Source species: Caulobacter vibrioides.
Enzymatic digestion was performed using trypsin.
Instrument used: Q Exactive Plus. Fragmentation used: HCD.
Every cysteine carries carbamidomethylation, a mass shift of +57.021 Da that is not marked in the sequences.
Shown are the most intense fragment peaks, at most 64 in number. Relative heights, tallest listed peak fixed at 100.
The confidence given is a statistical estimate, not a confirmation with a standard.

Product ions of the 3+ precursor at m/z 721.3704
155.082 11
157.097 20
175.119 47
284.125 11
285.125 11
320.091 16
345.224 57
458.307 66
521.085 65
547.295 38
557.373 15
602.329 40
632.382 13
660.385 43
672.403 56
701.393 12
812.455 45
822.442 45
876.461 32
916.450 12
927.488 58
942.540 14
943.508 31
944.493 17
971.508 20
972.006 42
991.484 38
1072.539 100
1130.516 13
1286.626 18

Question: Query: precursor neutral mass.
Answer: 2161.089 Da [(m/z − 1.00728) × 3].

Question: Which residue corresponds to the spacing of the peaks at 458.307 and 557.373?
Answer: The interval measures 99.066 and matches valine (V), residue mass 99.068.

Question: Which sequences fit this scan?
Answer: GVSFRIPGEEVDGM[+15.9949]DVIAVR
P(correct): 99%

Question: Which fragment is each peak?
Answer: internal PG = 155.082, b2 = 157.097, y1 = 175.119, internal PGE = 284.125, internal DGM[+15.9949] = 320.091, y3 = 345.224, y4 = 458.307, b5 = 547.295, y5 = 557.373, b6 = 660.385, y6 = 672.403, y8 = 876.461, y9-CH4SO = 927.488, b9 = 943.508, y9 = 991.484, b10 = 1072.539, b12 = 1286.626

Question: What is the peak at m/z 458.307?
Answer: The ion y4 gives the peak at m/z 458.307; it corresponds to the last 4 residues (IAVR), charge 1+.

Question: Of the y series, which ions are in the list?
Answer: y1, y3, y4, y5, y6, y8 and y9.

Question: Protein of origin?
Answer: Pyruvate dehydrogenase E1 component subunit alpha (pdhA, A0A0H3C8U6), residues 215 to 234.